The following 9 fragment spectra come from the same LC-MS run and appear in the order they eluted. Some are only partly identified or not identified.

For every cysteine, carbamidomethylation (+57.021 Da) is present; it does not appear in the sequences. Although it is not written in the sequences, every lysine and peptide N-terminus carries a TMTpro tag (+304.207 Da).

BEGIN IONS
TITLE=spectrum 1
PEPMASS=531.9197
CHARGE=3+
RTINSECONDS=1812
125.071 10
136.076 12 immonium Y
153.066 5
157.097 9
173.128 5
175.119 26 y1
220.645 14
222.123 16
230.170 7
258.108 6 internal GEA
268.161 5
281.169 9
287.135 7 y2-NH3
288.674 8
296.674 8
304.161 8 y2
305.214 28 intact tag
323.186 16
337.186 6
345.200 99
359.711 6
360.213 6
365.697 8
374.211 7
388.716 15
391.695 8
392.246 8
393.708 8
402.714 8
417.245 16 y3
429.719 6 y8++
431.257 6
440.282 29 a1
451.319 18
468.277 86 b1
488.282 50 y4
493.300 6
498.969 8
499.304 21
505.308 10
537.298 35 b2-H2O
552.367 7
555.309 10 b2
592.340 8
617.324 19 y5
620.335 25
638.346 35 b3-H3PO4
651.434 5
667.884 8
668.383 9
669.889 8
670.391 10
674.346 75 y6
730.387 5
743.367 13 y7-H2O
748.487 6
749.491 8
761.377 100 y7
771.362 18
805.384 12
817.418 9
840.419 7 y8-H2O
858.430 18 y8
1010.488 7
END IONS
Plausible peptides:
1. YST(+79.97)PSGEALER (90%)
2. YS(+79.97)TPSGEALER (5%)
Elemental formula: C59[13C]7H106N15[15N]2O26P

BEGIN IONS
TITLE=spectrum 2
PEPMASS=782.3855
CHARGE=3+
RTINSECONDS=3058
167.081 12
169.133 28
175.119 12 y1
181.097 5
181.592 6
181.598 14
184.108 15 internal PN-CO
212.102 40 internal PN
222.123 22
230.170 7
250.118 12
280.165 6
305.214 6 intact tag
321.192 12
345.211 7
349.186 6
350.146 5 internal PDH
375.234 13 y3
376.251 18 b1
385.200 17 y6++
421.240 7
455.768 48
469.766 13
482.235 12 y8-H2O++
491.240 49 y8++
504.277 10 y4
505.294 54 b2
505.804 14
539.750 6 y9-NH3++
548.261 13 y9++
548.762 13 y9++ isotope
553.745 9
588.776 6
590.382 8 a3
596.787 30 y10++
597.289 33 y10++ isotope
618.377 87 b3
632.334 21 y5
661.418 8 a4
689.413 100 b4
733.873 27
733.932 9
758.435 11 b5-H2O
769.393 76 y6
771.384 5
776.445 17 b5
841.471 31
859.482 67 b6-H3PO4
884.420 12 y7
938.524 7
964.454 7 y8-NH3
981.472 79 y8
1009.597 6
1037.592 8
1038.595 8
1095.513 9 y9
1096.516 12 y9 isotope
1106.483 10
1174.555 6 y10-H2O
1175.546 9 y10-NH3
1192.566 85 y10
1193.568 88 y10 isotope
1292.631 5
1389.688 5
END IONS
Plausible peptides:
1. AELAST(+79.97)PVPNPDHQESLR (98%)
Elemental formula: C91[13C]7H159N26[15N]2O36P

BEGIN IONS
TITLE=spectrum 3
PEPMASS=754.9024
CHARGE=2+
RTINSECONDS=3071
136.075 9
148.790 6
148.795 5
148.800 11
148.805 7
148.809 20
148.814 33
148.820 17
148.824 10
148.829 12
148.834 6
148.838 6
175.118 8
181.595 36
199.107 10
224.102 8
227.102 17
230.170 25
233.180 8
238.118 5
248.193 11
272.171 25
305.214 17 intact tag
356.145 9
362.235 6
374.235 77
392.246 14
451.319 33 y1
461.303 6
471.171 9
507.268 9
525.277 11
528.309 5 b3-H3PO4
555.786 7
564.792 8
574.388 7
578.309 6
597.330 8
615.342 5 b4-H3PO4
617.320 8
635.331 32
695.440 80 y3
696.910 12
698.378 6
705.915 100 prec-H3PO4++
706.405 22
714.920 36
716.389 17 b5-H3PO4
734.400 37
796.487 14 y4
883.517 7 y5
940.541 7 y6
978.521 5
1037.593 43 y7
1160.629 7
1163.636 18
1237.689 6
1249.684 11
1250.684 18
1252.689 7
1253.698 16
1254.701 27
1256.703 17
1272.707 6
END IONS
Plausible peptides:
1. S(+79.97)PGSTPFK (99%)
Elemental formula: C53[13C]14H108N11[15N]4O21P

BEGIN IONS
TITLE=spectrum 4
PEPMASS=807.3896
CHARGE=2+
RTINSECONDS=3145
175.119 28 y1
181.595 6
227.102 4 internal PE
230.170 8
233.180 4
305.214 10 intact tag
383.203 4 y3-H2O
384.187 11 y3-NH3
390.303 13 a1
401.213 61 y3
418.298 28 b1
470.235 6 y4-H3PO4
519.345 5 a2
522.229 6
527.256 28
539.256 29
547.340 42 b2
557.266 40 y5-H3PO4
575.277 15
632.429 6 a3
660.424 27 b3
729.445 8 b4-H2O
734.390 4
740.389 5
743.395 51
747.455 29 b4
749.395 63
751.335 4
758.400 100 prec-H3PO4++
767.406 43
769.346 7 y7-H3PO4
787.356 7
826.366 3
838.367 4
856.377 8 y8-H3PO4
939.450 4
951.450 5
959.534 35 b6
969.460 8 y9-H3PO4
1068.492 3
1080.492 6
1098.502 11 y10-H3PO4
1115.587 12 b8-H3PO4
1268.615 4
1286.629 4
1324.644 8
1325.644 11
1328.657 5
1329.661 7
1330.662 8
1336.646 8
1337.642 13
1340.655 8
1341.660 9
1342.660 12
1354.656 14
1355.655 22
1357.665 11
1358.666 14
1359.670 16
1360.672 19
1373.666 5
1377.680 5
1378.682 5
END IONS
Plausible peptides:
1. LEISPDSS(+79.97)PER (98%)
Elemental formula: C59[13C]7H110N15[15N]2O27P

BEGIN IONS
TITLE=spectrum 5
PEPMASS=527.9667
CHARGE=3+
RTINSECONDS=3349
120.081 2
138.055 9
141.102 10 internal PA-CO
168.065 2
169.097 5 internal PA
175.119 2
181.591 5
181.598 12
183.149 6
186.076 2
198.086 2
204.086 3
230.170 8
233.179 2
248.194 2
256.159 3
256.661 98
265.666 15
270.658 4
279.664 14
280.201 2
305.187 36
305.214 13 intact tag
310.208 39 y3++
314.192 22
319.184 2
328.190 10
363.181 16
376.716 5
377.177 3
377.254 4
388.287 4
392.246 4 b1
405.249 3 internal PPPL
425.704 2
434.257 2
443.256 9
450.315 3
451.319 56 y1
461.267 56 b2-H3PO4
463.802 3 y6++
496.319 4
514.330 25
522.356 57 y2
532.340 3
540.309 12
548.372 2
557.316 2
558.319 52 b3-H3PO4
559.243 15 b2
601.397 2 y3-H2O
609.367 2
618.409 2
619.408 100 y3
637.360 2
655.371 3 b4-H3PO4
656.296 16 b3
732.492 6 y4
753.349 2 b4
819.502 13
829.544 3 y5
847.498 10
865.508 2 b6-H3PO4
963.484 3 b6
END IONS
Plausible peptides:
1. SS(+79.97)PPPLPAK (99%)
Elemental formula: C57[13C]14H119N12[15N]4O21P

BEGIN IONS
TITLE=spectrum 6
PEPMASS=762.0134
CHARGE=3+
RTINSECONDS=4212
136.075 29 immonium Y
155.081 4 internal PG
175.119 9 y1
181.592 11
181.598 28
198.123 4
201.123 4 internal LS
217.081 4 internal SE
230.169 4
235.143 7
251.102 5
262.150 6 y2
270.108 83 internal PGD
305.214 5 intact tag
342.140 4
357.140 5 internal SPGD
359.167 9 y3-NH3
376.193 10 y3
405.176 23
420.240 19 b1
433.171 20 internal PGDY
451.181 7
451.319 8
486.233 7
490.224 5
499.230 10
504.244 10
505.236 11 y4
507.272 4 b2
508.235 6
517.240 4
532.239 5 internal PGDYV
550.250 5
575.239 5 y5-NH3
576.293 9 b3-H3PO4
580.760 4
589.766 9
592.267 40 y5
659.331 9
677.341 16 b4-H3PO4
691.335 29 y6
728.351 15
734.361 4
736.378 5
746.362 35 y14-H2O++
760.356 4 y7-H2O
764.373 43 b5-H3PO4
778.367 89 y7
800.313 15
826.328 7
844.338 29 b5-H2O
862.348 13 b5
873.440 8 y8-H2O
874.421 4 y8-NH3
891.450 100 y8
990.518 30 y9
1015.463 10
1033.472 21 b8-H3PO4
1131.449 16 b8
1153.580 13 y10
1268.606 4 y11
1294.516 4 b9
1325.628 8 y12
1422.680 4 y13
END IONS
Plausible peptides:
1. DSS(+79.97)TSPGDYVLSVSENSR (75%)
2. DSSTS(+79.97)PGDYVLSVSENSR (15%)
3. DSST(+79.97)SPGDYVLSVSENSR (5%)

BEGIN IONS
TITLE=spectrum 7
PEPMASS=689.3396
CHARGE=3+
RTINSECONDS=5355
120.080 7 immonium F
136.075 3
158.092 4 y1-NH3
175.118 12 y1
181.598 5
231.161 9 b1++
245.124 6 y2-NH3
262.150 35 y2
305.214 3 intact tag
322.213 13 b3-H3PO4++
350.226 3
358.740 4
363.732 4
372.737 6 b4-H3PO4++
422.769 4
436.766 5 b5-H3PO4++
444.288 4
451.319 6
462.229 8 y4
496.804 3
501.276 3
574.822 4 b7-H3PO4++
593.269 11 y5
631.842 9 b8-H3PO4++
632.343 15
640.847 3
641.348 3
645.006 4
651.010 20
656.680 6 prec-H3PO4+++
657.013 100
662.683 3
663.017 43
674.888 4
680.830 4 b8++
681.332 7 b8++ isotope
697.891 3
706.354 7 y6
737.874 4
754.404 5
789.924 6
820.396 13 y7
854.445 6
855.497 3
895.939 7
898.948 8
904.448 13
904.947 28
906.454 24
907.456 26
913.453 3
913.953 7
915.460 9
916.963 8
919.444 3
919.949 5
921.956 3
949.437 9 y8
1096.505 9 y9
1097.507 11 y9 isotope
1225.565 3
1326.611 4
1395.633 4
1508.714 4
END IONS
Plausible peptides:
1. RLS(+79.97)TQFENLMAESR (95%)
Elemental formula: C78[13C]7H142N23[15N]2O30PS

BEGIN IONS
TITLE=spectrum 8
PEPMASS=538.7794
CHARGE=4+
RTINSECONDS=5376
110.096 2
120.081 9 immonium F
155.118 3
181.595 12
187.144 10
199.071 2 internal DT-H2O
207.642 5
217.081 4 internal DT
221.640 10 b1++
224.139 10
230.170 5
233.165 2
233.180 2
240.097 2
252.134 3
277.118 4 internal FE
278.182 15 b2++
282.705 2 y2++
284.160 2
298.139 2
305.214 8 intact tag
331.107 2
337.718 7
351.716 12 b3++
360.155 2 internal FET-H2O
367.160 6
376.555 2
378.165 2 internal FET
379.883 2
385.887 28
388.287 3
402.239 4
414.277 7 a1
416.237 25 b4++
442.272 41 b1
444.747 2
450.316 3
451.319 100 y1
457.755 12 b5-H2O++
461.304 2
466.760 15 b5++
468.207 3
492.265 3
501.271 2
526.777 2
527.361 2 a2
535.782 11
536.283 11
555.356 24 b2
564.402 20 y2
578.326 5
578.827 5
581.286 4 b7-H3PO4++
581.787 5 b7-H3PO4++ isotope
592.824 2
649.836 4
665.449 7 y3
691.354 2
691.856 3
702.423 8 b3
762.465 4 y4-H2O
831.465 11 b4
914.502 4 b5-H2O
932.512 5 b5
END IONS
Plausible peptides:
1. HLFETCS(+79.97)LDTLK (95%)
Elemental formula: C80[13C]14H153N18[15N]4O30PS

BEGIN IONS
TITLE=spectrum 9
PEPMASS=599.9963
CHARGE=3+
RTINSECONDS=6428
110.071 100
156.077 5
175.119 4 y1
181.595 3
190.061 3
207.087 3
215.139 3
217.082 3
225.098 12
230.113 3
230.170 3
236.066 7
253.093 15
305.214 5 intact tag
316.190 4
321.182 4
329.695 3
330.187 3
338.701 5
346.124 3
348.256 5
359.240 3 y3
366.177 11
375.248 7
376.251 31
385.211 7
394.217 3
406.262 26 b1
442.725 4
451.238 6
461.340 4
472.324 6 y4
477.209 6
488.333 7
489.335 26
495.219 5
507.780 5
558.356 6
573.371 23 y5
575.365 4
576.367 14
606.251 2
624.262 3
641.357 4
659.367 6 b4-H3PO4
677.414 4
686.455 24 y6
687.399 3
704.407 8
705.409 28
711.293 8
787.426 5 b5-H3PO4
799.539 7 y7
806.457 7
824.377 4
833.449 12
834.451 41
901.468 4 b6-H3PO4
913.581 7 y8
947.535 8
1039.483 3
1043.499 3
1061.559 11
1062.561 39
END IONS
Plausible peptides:
1. TPSS(+79.97)QNLLTLLAR (50%)
2. TPS(+79.97)SQNLLTLLAR (50%)

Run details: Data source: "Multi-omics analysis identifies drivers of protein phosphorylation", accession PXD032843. The origin of the sample is Mus musculus. Digestion: trypsin. Fragmentation method: HCD.